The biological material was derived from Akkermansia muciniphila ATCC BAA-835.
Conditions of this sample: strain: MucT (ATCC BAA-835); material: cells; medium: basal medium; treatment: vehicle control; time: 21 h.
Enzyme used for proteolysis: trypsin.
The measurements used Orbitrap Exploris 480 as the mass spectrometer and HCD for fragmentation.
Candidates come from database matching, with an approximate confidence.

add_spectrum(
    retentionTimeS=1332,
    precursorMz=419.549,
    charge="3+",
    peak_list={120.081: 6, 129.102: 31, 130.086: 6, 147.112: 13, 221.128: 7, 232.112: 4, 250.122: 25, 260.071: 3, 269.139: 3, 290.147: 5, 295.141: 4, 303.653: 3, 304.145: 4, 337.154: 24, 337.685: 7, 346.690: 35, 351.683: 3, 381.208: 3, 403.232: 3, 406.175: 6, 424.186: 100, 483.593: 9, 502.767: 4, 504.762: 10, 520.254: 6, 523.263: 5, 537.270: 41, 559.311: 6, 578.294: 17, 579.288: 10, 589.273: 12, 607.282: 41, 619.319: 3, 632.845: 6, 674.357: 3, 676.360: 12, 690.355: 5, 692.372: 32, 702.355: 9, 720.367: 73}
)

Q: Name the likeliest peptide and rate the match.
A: TFRDSLISSCK 99%

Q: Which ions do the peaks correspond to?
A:
147.112: y1
250.122: y2
337.154: y3
424.186: y4
537.270: y5
269.139: y5++
504.762: y9++
578.294: y10++
520.254: b4
607.282: b5
304.145: b5++
720.367: b6
129.102: y1-H2O
130.086: y1-NH3
232.112: y2-H2O
406.175: y4-H2O
589.273: b5-H2O
295.141: b5-H2O++
702.355: b6-H2O
351.683: b6-H2O++
221.128: a2
579.288: a5
692.372: a6
120.081: Imm-F

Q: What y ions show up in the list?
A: y1, y2, y3, y4, y5, y9 and y10.